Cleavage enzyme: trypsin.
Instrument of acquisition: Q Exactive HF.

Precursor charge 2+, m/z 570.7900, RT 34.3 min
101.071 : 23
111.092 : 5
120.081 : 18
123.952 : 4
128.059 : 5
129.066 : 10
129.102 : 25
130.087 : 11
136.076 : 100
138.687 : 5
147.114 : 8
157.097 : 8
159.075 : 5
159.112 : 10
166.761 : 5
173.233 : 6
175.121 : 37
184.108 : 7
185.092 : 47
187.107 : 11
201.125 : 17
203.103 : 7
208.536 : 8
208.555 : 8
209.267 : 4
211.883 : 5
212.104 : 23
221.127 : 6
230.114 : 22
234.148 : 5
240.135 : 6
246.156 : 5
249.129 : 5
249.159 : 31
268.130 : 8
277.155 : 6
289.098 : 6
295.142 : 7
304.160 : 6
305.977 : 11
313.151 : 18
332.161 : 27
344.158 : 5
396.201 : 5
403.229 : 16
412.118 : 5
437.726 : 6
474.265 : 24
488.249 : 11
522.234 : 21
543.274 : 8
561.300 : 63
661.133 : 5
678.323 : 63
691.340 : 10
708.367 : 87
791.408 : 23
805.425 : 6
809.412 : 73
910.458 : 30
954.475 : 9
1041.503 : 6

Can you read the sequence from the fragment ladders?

A precursor at m/z 570.7900 with charge 2+ means a neutral mass of 1139.565 Da.

From a start of water plus a proton (19.018), the y ions read from the C-terminal end:
y1 147.114: +128.096 = K
y2 234.148: +87.034 = S
y4 522.234: +288.086 = possibly C(+57.02) + Q (order not shown)
y(n) 678.323: +156.089 = possibly R, or G + V (order not shown)
y(n) 791.408: +113.085 = L/I
y(n) 954.475: +163.067 = Y
y(n) 1041.503: +87.028 = S
Last y -> MH+ (whole peptide): 99.07 = V

That gives VSYL(156.089 Da)(288.086 Da)SK; these steps do not settle the rest. L = Leu or Ile.

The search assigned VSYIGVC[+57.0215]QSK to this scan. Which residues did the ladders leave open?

156.089 Da is GV, whose residues add up to 156.090.
288.086 Da is C[+57.0215]Q, whose residues add up to 288.089.
Its calculated mass is 1139.564 Da, and the precursor gives 1139.565.

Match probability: 99%
Peak assignments: 101.071 -> immonium Q | 129.102 -> y1-H2O | 130.087 -> y1-NH3 | 136.076 -> immonium Y | 147.114 -> y1 | 159.112 -> a2 | 187.107 -> b2 | 234.148 -> y2 | 332.161 -> b3-H2O | 522.234 -> y4 | 678.323 -> y6 | 791.408 -> y7 | 954.475 -> y8 | 1041.503 -> y9